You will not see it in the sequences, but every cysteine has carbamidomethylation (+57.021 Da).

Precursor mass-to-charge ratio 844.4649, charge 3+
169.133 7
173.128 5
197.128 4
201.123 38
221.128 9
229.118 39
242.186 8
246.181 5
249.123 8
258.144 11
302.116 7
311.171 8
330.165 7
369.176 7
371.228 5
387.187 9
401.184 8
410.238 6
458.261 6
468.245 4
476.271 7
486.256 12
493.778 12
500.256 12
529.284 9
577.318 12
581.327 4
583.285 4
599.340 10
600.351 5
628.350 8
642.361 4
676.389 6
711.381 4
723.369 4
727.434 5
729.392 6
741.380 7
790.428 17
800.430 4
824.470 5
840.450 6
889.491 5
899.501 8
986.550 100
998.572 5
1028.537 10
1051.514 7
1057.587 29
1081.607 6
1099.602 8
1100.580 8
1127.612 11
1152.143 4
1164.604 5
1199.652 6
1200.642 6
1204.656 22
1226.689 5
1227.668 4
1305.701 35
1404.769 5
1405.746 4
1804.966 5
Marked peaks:
mz,ion
169.13,internal-PV-CO
197.13,internal-PV
201.12,a2
221.13,internal-TF-CO
229.12,b2
242.19,internal-LK
246.18,y2
249.12,internal-TF
258.14,internal-TGV
302.12,internal-PGM[Oxidation]
311.17,internal-PVN
330.17,b3
369.18,b4-H2O
371.23,internal-TGVL
387.19,b4
401.18,internal-PGM[Oxidation]V
410.24,internal-PVNV
458.26,y4-H2O
468.25,b5-H2O
476.27,y4
486.26,b5
493.78,y9^2
500.26,internal-PGM[Oxidation]VV
577.32,y5
581.33,b6-H2O
599.34,b6
676.39,y6
727.43,b7
729.39,b14-NH3^2
790.43,y7
889.49,y8
986.55,y9
1028.54,b10
1057.59,y10
1127.61,b11
1152.14,y22^2
1204.66,y11
1226.69,b12
1305.70,y12
1404.77,y13
Leading candidate: VETGVLKPGM[Oxidation]VVTFAPVNVTTEVK, very strong, 99%
Bonds covered: 18 of 23
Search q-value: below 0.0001
Order taken from the database: V1-E2, P8-M10, T21-E22, V23-K24

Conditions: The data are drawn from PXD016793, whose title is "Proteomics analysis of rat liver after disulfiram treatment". Origin (species): Rattus norvegicus. The sample: strain: Sprague-Dawley; material: liver; treatment: none (standard diet alone); dose: 0 mg/kg body weight; medium: standard diet; time: 12 weeks. The digest was prepared with trypsin. Acquisition: HCD on Q Exactive.